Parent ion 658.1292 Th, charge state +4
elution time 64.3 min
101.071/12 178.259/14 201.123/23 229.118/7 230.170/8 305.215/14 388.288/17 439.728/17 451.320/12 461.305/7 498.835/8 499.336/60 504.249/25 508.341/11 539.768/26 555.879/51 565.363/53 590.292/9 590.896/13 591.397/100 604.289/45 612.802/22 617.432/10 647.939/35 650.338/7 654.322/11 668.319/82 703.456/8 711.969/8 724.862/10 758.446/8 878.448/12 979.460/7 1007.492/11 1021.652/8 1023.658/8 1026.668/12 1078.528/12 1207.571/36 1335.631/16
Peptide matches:
1. DLQHRLDEAEQLALK[+304.2071]GGK[+304.2071] (50%)
2. DLQHRLDEAEQIALK[+304.2071]GGK[+304.2071] (50%)
Neutral mass: 2628.488 Da
Fragment ions for the leading candidate: 451.320 y1, 508.341 y2, 565.363 y3, 499.336 y4++, 555.879 y5++, 591.397 y6++, 647.939 y7++, 711.969 y8++, 758.446 y15+++, 229.118 b2, 650.338 b5, 878.448 b7, 439.728 b7++, 1007.492 b8, 504.249 b8++, 1078.528 b9, 539.768 b9++, 1207.571 b10, 604.289 b10++, 1335.631 b11, 668.319 b11++, 724.862 b12++, 703.456 y8-NH3++, 201.123 a2, 617.432 internal ALK[+304.2071], 101.071 immonium Q, 305.215 cleaved tag

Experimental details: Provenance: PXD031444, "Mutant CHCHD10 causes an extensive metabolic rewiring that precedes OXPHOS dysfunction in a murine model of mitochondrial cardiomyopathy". The biological source of the sample is Mus musculus. Sample details: material: heart. Digestion was done with trypsin. Fragment spectra were generated by HCD and measured on Orbitrap Fusion Lumos.